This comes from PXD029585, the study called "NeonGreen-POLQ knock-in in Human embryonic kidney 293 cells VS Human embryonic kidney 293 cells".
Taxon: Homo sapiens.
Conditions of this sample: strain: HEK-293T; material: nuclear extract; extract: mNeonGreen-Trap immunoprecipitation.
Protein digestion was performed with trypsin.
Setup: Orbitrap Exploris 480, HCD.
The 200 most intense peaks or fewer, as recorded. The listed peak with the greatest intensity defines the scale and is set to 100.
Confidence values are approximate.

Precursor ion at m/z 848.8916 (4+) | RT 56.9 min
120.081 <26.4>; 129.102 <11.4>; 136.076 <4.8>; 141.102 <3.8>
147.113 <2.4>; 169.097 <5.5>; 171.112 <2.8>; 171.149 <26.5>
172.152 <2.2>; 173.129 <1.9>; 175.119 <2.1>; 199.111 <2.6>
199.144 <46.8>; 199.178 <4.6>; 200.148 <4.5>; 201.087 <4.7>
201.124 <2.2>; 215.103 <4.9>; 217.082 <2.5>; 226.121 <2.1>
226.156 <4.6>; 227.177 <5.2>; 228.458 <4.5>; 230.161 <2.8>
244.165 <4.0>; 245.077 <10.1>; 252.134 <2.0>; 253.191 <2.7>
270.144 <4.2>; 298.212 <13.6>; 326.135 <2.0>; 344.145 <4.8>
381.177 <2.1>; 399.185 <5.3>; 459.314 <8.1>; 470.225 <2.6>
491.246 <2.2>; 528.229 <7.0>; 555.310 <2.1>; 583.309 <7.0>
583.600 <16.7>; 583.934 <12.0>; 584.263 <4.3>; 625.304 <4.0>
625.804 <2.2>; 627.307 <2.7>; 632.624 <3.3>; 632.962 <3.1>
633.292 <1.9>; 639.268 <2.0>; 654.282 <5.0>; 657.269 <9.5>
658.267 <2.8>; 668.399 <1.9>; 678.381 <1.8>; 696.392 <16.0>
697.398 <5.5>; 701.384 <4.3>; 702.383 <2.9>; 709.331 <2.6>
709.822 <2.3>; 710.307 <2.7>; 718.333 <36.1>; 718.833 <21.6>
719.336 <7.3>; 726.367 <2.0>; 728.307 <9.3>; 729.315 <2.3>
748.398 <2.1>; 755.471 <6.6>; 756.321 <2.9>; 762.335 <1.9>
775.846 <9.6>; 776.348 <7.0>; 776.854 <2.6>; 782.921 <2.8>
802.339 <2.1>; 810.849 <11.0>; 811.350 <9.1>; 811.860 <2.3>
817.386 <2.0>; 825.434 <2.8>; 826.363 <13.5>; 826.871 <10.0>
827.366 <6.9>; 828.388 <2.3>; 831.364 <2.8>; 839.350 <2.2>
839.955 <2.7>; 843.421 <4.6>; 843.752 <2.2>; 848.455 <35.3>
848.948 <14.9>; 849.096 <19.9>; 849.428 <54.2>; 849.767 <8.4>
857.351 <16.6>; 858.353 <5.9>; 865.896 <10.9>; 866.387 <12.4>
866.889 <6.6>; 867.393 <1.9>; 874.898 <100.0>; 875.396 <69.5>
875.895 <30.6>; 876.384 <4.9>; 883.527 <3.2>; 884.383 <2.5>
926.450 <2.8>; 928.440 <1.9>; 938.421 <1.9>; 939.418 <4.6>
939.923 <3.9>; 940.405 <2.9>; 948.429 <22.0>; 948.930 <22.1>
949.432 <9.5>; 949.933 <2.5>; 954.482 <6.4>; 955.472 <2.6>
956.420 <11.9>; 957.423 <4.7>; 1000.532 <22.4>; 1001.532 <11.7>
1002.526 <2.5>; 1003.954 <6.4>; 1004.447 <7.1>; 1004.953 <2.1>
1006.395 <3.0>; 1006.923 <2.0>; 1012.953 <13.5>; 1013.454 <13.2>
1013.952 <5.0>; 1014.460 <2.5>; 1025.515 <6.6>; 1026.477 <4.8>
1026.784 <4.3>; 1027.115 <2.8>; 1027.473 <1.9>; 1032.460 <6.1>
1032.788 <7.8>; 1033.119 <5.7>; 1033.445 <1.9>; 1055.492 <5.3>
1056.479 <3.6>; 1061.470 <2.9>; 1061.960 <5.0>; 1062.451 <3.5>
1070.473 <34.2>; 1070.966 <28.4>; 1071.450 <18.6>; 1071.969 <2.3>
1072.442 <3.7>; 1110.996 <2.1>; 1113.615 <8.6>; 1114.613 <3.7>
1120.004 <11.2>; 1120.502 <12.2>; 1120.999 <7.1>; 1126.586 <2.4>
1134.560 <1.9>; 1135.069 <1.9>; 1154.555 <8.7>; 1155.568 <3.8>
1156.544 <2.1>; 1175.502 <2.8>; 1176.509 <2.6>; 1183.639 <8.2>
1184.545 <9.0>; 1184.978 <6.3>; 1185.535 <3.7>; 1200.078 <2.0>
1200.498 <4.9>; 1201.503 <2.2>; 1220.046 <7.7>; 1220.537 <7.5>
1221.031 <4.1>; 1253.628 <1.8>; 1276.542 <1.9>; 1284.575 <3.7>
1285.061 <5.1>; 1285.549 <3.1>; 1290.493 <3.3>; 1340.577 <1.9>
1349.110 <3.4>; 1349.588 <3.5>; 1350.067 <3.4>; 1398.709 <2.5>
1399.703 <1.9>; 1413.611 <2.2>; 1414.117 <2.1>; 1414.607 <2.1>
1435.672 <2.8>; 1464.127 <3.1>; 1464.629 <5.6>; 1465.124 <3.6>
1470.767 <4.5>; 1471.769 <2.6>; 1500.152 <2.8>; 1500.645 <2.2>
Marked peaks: 874.898 is y15++, 875.396 is y15++ M+1, 199.144 is b2+, 718.333 is y12++, 1070.473 is y18++, 875.895 is y15++ M+2, 1070.966 is y18++ M+1, 171.149 is a2+, 120.081 is imm. F, 948.930 is y16++ M+1, 948.429 is y16++, 718.833 is y12++ M+1, 583.600 is y15+++, 696.392 is b7+, 298.212 is b3+, 826.363 is y14++, 1012.953 is y17++, 1013.454 is y17++ M+1, 866.387 is y15-NH3++, 1120.502 is y19++ M+1, 583.934 is y15+++ M+1, 129.102 is y1-H2O+, 1120.004 is y19++, 865.896 is y15-H2O++, 245.077 is int. DE, 826.871 is y14++ M+1, 775.846 is y13++, 657.269 is int. PATEEE, 949.432 is y16++ M+2, 1154.555 is b11+, 459.314 is y3+, 1032.788 is y27+++ M+1, 1220.046 is y21++, 1220.537 is y21++ M+1, 719.336 is y12++ M+2, 1004.447 is y17-H2O++ M+1, 1120.999 is y19++ M+2, 528.229 is int. PATEE, 776.348 is y13++ M+1, 827.366 is y14++ M+2, 1025.515 is b10+, 866.889 is y15-NH3++ M+1, 1003.954 is y17-H2O++, 954.482 is b9+, 1032.460 is y27+++, 1033.119 is y27+++ M+2, 1464.629 is y25++ M+1, 169.097 is int. PA, 697.398 is b7+ M+1, 399.185 is int. PATE, 1061.960 is y18-NH3++, 1013.952 is y17++ M+2, 215.103 is int. VD, 344.145 is int. EVD, 201.087 is int. EA, 939.418 is y16-H2O++, 200.148 is b2+ M+1, 584.263 is y15+++ M+2, 270.144 is int. PAT, 1221.031 is y21++ M+2, 625.304 is y10++, 939.923 is y16-H2O++ M+1, 1155.568 is b11+ M+1, 141.102 is int. PA-CO, 1284.575 is y22++, 1465.124 is y25++ M+2, 632.624 is y16+++, 632.962 is y16+++ M+1, 1464.127 is y25++, 1061.470 is y18-H2O++, 825.434 is b8+, 1435.672 is y12+, 230.161 is y3++, 658.267 is int. PATEEE M+1, 776.854 is y13++ M+2, 709.331 is y12-H2O++, 217.082 is int. TD, 949.933 is y16++ M+3, 1014.460 is y17++ M+3, 147.113 is y1+, 709.822 is y12-NH3++, 625.804 is y10++ M+1, 1413.611 is y24++, 172.152 is a2+ M+1, 1004.953 is y17-H2O++ M+2, 1414.117 is y24++ M+1, 1110.996 is y19-H2O++, 1414.607 is y24++ M+2, 326.135 is int. EVD-H2O, 252.134 is int. PAT-H2O, 668.399 is a7+, 1033.445 is y27+++ M+3, 633.292 is y16+++ M+2, 867.393 is y15-NH3++ M+2, 1340.577 is y23-NH3++, 1253.628 is b12+, 678.381 is b7-H2O+
Likeliest peptide: VVVPATEEEAEVDEFPTDGEMSAQEEDRRK - near certain, 99%
Modified residues: none
Formula: C141H222N38O57S
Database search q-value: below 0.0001
Protein's organism: Homo sapiens